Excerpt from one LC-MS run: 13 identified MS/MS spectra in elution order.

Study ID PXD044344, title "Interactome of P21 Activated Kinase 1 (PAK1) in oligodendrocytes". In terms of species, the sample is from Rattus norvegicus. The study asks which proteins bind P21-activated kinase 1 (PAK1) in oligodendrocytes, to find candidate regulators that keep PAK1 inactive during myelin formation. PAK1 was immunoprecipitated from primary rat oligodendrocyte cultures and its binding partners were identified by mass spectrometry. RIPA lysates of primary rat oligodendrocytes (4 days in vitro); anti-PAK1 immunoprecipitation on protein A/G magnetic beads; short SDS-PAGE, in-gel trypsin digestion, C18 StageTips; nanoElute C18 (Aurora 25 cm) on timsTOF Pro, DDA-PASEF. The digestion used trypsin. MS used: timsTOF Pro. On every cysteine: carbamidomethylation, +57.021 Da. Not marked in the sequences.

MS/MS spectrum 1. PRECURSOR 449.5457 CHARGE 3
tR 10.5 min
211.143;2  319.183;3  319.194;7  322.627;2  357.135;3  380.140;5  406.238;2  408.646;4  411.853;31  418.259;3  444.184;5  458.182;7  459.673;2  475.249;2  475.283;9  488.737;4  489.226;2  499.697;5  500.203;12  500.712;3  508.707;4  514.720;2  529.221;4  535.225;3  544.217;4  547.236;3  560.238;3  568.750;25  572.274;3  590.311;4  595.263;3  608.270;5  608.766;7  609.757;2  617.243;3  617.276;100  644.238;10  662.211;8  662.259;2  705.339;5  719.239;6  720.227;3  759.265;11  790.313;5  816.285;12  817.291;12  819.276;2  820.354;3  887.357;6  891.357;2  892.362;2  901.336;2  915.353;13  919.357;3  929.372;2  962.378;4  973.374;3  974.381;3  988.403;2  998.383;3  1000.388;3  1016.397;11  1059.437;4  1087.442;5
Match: LPCRDDDGVTAK
Conf.: confident
Mods: only the fixed ones
Chemical formula: C54H91N17O21S
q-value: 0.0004
Protein: ARF GTPase-activating protein GIT1 (Git1, Q9Z272)
Labelled peaks:
b2 211.143
y3 319.194
y11+++ 411.853
y4 418.259
y5 475.283
y9++ 488.737
b9++ 514.720
y10-NH3++ 560.238
y10++ 568.750
y6 590.311
y11-H2O++ 608.270
y11-NH3++ 608.766
y11++ 617.276
int PCRDD 644.238
y7 705.339
int PCRDDD 759.265
y8 820.354
b8 929.372

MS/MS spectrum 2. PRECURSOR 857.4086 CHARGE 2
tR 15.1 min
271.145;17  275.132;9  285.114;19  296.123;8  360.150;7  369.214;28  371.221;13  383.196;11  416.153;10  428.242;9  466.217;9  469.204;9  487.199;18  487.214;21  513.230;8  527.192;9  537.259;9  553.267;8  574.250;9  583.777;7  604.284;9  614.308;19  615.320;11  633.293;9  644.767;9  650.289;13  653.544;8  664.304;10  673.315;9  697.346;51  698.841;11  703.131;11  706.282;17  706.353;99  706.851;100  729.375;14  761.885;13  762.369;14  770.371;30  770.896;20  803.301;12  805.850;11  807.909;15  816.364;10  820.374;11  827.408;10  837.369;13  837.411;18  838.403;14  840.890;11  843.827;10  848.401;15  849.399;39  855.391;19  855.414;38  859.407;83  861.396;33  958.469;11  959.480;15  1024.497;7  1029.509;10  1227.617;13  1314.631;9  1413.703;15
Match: SSQPSPTAVPASDSPSAK
Conf.: fairly confident
Mods: none
Chemical formula: C71H116N20O29
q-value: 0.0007
Protein: MAP7 domain-containing protein 1 (Map7d1, A0A8I5ZM56)
Labelled peaks:
a3 275.132
b3-H2O 285.114
b5-H2O 469.204
b5 487.214
y6 604.284
y13++ 614.308
y7-H2O 673.315
y15-H2O++ 697.346
y15++ 706.353
y15++ isotope 706.851
y16-NH3++ 761.885
y8 762.369
y16++ 770.371
b9-H2O 837.411
b9-NH3 838.403
precursor-H2O++ 848.401
b9 855.414
y9 859.407
y10 958.469
y11 1029.509
y13 1227.617
y14 1314.631

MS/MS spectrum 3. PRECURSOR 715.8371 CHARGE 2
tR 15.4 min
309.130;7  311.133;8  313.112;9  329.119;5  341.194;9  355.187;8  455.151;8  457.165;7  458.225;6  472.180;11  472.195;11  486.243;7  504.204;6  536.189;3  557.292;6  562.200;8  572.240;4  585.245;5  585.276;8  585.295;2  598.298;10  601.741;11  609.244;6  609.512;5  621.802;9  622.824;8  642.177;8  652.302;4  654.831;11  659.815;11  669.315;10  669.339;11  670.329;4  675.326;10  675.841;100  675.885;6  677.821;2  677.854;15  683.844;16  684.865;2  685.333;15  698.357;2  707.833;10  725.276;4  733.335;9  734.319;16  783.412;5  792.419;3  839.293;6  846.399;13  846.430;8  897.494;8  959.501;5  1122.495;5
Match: NGHYIIPQM[+15.9949]ADR
Conf.: fairly confident
Mods: oxidation on M9
Chemical formula: C61H95N19O19S
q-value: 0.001
Protein: ARF GTPase-activating protein GIT1 (Git1, Q9Z272)
Labelled peaks:
b3 309.130
b4 472.195
b5 585.276
y10-NH3++ 621.802
precursor-CH4SO++ 683.844
b6 698.357
y6 733.335
y7 846.399
y8 959.501

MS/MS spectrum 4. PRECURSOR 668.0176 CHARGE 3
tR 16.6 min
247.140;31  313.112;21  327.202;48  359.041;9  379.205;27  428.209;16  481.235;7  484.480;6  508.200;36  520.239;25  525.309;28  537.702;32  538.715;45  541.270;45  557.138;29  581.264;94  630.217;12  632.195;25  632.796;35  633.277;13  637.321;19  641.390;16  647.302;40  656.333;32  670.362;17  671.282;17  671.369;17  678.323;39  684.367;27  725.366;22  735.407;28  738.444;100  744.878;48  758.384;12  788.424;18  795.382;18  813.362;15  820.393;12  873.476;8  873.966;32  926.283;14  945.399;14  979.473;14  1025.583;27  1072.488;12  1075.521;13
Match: SPAPNNPTLSPSTPPAKTPK
Conf.: fairly confident
Mods: none
Chemical formula: C88H144N24O29
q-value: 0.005
Protein: Myb-binding protein 1A (Mybbp1a, O35821)
Labelled peaks:
y3-H2O 327.202
b6 581.264
int PNNPTL 637.321
y6 641.390
b7 678.323
y7 738.444
y17++ 873.966
b10 979.473

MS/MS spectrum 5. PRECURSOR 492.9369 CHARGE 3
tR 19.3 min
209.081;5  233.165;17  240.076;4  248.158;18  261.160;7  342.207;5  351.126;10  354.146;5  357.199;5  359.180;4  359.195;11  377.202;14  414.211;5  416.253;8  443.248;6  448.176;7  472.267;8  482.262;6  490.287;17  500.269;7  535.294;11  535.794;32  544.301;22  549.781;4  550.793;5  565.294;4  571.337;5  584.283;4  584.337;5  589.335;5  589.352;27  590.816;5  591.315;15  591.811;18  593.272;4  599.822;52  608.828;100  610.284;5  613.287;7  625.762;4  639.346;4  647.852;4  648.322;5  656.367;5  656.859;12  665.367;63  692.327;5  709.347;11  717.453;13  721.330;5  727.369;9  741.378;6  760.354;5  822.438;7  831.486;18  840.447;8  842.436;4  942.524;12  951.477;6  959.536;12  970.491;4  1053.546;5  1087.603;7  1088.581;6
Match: FLEQQNKVLETK
Conf.: confident
Mods: none
Chemical formula: C66H109N17O21
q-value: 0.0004
Labelled peaks:
a2 233.165
y2 248.158
b2 261.160
y3-H2O 359.195
y3 377.202
y7++ 416.253
int VLET 443.248
y4-H2O 472.267
y4 490.287
y9-H2O++ 535.294
y9-NH3++ 535.794
y9++ 544.301
y5-H2O 571.337
y5 589.352
y10-H2O++ 599.822
y10++ 608.828
y11-H2O++ 656.367
b11-H2O++ 656.859
y11++ 665.367
y6 717.453
b6 760.354
y7 831.486
y8-NH3 942.524
y8 959.536
b8-NH3 970.491
y9 1087.603

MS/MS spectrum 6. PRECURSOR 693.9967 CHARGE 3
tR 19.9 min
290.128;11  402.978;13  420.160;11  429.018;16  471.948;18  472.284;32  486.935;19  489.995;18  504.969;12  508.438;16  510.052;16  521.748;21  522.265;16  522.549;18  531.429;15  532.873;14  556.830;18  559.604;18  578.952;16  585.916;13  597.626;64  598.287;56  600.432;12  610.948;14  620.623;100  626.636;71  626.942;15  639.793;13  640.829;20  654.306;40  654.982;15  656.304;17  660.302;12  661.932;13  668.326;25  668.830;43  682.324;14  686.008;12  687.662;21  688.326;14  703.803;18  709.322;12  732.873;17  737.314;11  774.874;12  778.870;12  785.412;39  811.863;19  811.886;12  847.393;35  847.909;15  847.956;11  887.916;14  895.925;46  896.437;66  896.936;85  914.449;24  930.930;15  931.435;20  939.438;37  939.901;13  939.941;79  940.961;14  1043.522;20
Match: TTSPATDAGHVQEPSEPSLR
Conf.: fairly confident
Mods: none
Chemical formula: C86H138N26O34
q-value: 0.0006
Protein: Aminoacyl tRNA synthase complex-interacting multifunctional protein 2 (Aimp2, Q32PX2)
Labelled peaks:
b3 290.128
y4 472.284
y9++ 521.748
y17+++ 597.626
y18+++ 626.636
b13-NH3++ 639.793
y12++ 668.326
precursor-NH3+++ 688.326
y7 785.412
y15++ 811.886
y16++ 847.393
y17++ 895.925
y8-H2O 896.437
y8 914.449
y18-NH3++ 930.930
y18-NH3++ isotope 931.435
y18++ 939.438
y18++ isotope 939.941

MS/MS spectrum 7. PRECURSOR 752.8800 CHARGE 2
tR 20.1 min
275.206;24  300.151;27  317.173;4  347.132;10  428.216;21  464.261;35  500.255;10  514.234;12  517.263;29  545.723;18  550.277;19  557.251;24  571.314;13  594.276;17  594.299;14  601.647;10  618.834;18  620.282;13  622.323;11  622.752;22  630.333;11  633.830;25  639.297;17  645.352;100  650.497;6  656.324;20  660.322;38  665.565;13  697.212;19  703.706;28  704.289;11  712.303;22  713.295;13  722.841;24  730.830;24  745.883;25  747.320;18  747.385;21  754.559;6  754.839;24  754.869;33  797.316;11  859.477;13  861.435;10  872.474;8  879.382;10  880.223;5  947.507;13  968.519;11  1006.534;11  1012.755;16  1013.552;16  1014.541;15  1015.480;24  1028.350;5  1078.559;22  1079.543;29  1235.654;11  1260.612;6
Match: ADLQAM[+15.9949]TIPATQTK
Conf.: fairly confident
Mods: oxidation on M6
Chemical formula: C63H109N17O23S
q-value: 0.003
Protein: Melanoma-associated antigen D1 (Maged2, Q9EPI7)
Labelled peaks:
b3 300.151
b4 428.216
y11-H2O++ 594.299
y6 645.352
b7 747.320
y8 859.477
y9 1006.534
y10-CH4SO 1013.552

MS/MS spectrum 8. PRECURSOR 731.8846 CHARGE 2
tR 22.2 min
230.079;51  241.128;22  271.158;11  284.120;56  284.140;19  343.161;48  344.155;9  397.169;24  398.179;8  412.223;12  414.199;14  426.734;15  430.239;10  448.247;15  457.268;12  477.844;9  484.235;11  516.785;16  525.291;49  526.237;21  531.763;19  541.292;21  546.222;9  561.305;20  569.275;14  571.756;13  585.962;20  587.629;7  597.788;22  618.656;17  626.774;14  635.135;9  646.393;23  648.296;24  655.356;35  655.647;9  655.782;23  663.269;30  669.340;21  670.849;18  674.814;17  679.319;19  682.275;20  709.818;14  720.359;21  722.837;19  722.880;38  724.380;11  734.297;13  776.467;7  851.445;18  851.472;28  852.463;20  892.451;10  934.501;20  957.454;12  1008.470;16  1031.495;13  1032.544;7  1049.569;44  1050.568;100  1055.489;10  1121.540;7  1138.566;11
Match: NDLAPTPVPQSAPR
Conf.: fairly confident
Mods: none
Chemical formula: C63H103N19O21
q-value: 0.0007
Protein: Eukaryotic translation initiation factor 2A (Eif2a, A0A8I6GH40)
Labelled peaks:
b2 230.079
b3 343.161
b4-NH3 397.169
b4 414.199
y4 430.239
y10-NH3++ 516.785
y10++ 525.291
y6 655.356
precursor-H2O++ 722.880
y8 851.472
y9-H2O 934.501
y10-NH3 1032.544
y10 1049.569

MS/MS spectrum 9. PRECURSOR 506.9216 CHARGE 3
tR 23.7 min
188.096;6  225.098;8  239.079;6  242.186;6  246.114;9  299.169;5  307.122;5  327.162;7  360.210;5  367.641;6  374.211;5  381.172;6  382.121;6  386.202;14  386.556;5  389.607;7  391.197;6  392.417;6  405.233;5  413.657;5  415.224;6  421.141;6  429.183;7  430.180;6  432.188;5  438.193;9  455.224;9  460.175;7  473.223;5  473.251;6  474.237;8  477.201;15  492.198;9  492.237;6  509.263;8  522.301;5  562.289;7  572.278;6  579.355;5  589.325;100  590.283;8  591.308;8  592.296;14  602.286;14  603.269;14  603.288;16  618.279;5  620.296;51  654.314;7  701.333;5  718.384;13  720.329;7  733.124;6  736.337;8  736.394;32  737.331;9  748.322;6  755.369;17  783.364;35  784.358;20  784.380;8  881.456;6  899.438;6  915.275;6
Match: KQESFYFSQNIK
Conf.: fairly confident
Mods: none
Chemical formula: C70H103N17O21
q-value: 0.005
Protein: DCC-interacting protein 13-beta (Appl2, B4F779)
Labelled peaks:
y2-H2O 242.186
b3 386.202
b4-H2O 455.224
b4 473.223
y5 589.325
b5-H2O 602.286
b5-NH3 603.269
b5 620.296
y6-H2O 718.384
y6 736.394
a6 755.369
b6 783.364
y7-H2O 881.456

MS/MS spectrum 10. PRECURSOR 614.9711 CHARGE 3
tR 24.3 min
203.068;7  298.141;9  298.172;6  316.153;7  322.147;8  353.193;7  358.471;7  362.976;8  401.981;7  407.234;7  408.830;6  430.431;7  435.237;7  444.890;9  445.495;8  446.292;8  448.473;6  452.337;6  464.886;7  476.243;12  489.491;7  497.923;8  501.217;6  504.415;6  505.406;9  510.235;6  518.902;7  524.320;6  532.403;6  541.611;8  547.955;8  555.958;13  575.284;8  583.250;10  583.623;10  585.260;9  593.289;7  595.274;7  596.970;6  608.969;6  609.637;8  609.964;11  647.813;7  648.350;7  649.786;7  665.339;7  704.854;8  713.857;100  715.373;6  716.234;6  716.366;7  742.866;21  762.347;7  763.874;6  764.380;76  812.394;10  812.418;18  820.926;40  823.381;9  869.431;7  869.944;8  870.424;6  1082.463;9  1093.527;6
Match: DSLTPVHGTTADSDSVLK
Conf.: fairly confident
Mods: none
Chemical formula: C77H127N21O31
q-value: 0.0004
Labelled peaks:
b2 203.068
b3-H2O 298.141
int TPV 298.172
b3 316.153
y4 446.292
y10-NH3++ 510.235
precursor-H2O+++ 608.969
y6 648.350
y13++ 665.339
y14-H2O++ 704.854
y14++ 713.857
y15++ 764.380
y16-NH3++ 812.418
y16++ 820.926
y11 1093.527

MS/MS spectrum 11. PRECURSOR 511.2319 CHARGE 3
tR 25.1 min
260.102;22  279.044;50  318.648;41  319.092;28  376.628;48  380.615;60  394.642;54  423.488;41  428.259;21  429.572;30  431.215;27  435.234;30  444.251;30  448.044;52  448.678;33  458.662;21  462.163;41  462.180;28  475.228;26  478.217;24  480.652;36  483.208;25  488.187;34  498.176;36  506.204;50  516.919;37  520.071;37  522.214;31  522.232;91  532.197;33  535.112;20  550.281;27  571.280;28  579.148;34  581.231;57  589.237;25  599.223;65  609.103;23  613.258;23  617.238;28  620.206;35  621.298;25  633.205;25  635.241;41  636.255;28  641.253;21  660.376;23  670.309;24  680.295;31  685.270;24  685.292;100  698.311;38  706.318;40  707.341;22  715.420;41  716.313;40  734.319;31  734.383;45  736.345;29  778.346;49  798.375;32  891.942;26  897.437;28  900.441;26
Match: TDSTTEVIYEAM[+15.9949]R
Conf.: fairly confident
Mods: oxidation on M12
Chemical formula: C63H102N16O26S
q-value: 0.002
Protein: DCC-interacting protein 13-beta (Appl2, B4F779)
Labelled peaks:
b5-H2O 488.187
b5 506.204
y4 522.232
b6-H2O 617.238
y5-CH4SO 621.298
b6 635.241
y5 685.292
a7 706.318
b7-H2O 716.313
b7 734.319
y6 798.375
y7 897.437

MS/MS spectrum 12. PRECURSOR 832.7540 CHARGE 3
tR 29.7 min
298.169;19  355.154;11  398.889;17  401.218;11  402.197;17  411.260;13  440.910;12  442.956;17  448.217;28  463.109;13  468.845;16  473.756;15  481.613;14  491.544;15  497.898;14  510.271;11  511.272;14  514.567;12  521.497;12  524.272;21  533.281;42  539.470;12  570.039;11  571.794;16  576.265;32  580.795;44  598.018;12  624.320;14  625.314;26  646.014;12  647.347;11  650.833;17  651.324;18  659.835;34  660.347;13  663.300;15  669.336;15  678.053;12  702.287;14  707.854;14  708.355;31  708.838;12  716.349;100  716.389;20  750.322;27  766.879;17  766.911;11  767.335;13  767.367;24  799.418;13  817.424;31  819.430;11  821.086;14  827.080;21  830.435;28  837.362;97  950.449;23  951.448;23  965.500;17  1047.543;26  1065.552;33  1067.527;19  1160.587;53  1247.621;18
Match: KGVSASSVTFTPSSPLLSSSQEGSR
Conf.: fairly confident
Mods: none
Chemical formula: C105H174N30O40
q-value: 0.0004
Protein: ARF GTPase-activating protein GIT1 (Git1, Q9Z272)
Labelled peaks:
int SPLL 411.260
y4 448.217
b10-H2O++ 473.756
b11-H2O++ 524.272
b11++ 533.281
y11-H2O++ 571.794
y5 576.265
y11++ 580.795
y12++ 624.320
b13++ 625.314
b14-H2O++ 659.835
y6 663.300
y14-NH3++ 707.854
b15-H2O++ 708.355
b15-NH3++ 708.838
y14++ 716.349
b8 716.389
y7 750.322
y15++ 766.879
b9-H2O 799.418
b9 817.424
precursor-NH3+++ 827.080
b17++ 830.435
y8 837.362
y9 950.449
y9 isotope 951.448
b11-H2O 1047.543
b11 1065.552
y11 1160.587
y12 1247.621

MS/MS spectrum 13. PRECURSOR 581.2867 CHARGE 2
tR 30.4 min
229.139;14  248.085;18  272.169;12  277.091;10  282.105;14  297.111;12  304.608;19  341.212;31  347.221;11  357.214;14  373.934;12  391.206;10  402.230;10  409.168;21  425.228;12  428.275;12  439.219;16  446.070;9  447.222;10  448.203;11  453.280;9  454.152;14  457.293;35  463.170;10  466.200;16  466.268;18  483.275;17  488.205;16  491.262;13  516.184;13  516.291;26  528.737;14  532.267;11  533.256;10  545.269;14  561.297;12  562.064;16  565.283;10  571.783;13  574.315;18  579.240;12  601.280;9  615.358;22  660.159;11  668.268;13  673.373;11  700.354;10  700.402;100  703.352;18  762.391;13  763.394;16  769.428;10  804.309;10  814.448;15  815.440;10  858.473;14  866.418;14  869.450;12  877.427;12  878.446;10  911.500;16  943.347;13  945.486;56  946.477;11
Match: TDMNPFLAPR
Conf.: fairly confident
Mods: none
Chemical formula: C51H80N14O15S
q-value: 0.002
Labelled peaks:
y2 272.169
y6 700.402
y7 814.448
y8 945.486